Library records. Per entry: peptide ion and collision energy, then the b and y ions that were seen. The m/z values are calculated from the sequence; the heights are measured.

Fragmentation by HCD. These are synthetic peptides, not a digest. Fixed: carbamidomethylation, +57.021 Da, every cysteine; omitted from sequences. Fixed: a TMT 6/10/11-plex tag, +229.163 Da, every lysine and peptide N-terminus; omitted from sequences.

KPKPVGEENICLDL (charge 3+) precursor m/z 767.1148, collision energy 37
<pre>
834.008 -- 100 "b9^2"
587.428 -- 27 "b1"
776.987 -- 22 "b8^2"
521.373 -- 20 "b3^2"
247.129 -- 16 "y2"
712.466 -- 15 "b7^2"
890.550 -- 14 "b10^2"
619.434 -- 13 "b5^2"
132.102 -- 8 "y1"
294.218 -- 7 "b1^2"
647.944 -- 5 "b6^2"
970.566 -- 5 "b11^2"
1041.739 -- 2 "b3"
1084.621 -- 2 "b13^2"
360.213 -- 1 "y3"
520.244 -- 1 "y4"
569.899 -- 1 "b4^2"
</pre>

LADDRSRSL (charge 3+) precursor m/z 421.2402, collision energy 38
<pre>
367.201 -- 100 "y6^2"
529.318 -- 77 "b3"
309.688 -- 39 "y5^2"
343.254 -- 33 "b1"
414.291 -- 25 "b2"
462.267 -- 19 "y4"
132.102 -- 8 "y1"
219.134 -- 7 "y2"
460.233 -- 6 "y8^2"
644.345 -- 6 "b4"
400.727 -- 4 "b5^2"
375.235 -- 3 "y3"
</pre>

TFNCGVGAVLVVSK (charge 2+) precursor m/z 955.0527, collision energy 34
<pre>
463.308 -- 100 "y2"
562.376 -- 71 "y3"
331.218 -- 58 "b1"
376.276 -- 51 "y1"
661.445 -- 36 "y4"
1001.656 -- 35 "y8"
774.529 -- 34 "y5"
908.450 -- 34 "b6"
478.286 -- 31 "b2"
1036.508 -- 29 "b8"
592.329 -- 28 "b3"
1135.577 -- 26 "b9"
809.381 -- 25 "b5"
1248.661 -- 21 "b10"
752.360 -- 18 "b4"
873.597 -- 17 "y6"
1347.729 -- 17 "b11"
965.471 -- 15 "b7"
1157.745 -- 11 "y10"
1446.798 -- 9 "b12"
944.634 -- 8 "y7"
1317.776 -- 7 "y11"
1100.724 -- 6 "y9"
1431.819 -- 5 "y12"
550.866 -- 3 "y9^2"
1578.888 -- 3 "y13"
1533.830 -- 2 "b13"
</pre>

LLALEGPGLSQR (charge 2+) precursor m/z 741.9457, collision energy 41
<pre>
175.119 -- 100 "y1"
343.254 -- 81 "b1"
527.375 -- 68 "b3"
714.389 -- 65 "y7"
456.338 -- 59 "b2"
640.460 -- 30 "b4"
769.502 -- 28 "b5"
1140.637 -- 22 "y11"
826.524 -- 20 "b6"
1027.553 -- 20 "y10"
843.432 -- 14 "y8"
956.516 -- 13 "y9"
980.598 -- 13 "b8"
657.368 -- 12 "y6"
303.178 -- 7 "y2"
329.188 -- 7 "y6^2"
390.210 -- 4 "y3"
</pre>

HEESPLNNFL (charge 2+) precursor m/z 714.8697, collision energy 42
<pre>
712.346 -- 100 "b4"
625.314 -- 69 "b3"
367.229 -- 44 "b1"
496.272 -- 44 "b2"
405.203 -- 32 "b5^2"
922.483 -- 19 "b6"
1036.526 -- 11 "b7"
279.170 -- 10 "y2"
809.399 -- 7 "b5"
461.745 -- 6 "b6^2"
518.767 -- 4 "b7^2"
1150.569 -- 4 "b8"
132.102 -- 3 "y1"
575.788 -- 1 "b8^2"
</pre>

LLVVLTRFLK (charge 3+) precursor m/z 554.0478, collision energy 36
<pre>
654.475 -- 100 "b4"
555.407 -- 94 "b3"
659.445 -- 89 "y9^2"
636.428 -- 88 "y3"
376.276 -- 74 "y1"
489.360 -- 56 "y2"
343.254 -- 51 "b1"
512.858 -- 49 "b7^2"
767.559 -- 42 "b5"
456.338 -- 41 "b2"
602.903 -- 36 "y8^2"
642.934 -- 16 "b9^2"
868.607 -- 14 "b6"
503.834 -- 13 "y6^2"
586.392 -- 12 "b8^2"
893.577 -- 8 "y5"
396.768 -- 7 "y4^2"
447.292 -- 7 "y5^2"
1006.661 -- 7 "y6"
1105.729 -- 7 "y7"
1204.798 -- 6 "y8"
</pre>

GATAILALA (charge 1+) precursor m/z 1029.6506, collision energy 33
<pre>
643.398 -- 100 "b5"
530.314 -- 88 "b4"
756.482 -- 77 "b6"
827.519 -- 74 "b7"
459.276 -- 24 "b3"
940.603 -- 21 "b8"
358.229 -- 12 "b2"
287.192 -- 5 "b1"
</pre>

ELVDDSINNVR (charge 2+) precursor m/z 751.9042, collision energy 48
<pre>
359.213 -- 100 "b1"
175.119 -- 62 "y1"
472.297 -- 50 "b2"
801.419 -- 46 "b5"
702.389 -- 30 "y6"
686.392 -- 25 "b4"
571.365 -- 23 "b3"
888.451 -- 21 "b6"
274.187 -- 15 "y2"
817.416 -- 13 "y7"
388.230 -- 8 "y3"
502.273 -- 6 "y4"
615.357 -- 4 "y5"
932.443 -- 2 "y8"
1031.512 -- 2 "y9"
1144.596 -- 2 "y10"
1001.535 -- 1 "b7"
1115.578 -- 1 "b8"
</pre>